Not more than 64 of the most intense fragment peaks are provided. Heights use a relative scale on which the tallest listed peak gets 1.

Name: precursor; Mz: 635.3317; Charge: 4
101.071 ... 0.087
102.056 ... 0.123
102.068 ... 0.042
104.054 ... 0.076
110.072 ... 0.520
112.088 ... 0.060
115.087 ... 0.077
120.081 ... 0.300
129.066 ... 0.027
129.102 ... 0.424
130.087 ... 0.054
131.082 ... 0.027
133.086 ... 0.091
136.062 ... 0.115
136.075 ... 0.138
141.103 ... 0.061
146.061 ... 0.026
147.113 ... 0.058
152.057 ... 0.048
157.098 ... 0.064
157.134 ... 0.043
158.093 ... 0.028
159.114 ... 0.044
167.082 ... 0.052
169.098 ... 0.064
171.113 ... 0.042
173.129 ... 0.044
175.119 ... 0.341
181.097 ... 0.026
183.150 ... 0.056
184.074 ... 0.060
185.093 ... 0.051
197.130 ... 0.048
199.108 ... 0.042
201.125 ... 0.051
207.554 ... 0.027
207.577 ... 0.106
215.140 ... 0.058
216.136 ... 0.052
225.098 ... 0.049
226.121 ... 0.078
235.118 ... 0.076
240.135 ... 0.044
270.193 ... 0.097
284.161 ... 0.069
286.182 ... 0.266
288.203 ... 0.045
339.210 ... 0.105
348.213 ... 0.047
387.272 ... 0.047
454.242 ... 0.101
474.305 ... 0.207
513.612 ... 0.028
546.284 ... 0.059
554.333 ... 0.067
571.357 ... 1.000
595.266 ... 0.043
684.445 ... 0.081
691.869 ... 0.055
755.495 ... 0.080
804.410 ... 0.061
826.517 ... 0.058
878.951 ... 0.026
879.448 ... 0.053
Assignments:
102.056: imm E
104.054: imm M
112.088: imm R-NH3
157.098: PS-CO internal
158.093: y1-NH3
167.082: PS-H2O internal
175.119: y1
185.093: PS internal
216.136: SK internal
270.193: b2
284.161: PSV internal
286.182: y5++
288.203: y2
339.210: b3-H3PO4
348.213: b6-H3PO4++
387.272: y3
454.242: b4-H3PO4
474.305: y4
554.333: y5-NH3
571.357: y5
684.445: y6
691.869: b12-H3PO4++
826.517: y8
878.951: b16-H3PO4++
879.448: b16-H3PO4++ isotope
What it could be:
* RLS(ph)DKLEEVSKDTMAALPSVLR (fairly confident)
* RLSDKLEEVS(ph)KDTMAALPSVLR (doubtful)
Modified residues: phosphorylation on S3; Chemical formula: C105H185N30O38PS; Share of listed intensity explained: 49%; Bond coverage: 8 of 21; Neutral mass: 2537.298 Da; Order not shown by the fragments: R1-L2, S3-M14

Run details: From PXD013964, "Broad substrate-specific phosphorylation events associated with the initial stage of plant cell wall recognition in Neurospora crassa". Sample: Neurospora crassa. Recorded for this sample: strain: FGSC 2489; genotype: wild type; medium: Vogel's salts, pre-grown on 2% sucrose; treatment: D-galacturonic acid + L-rhamnose; dose: 1 mM each; time: 2 minute; extract: IMAC phosphopeptide enrichment. Instrument | Q Exactive.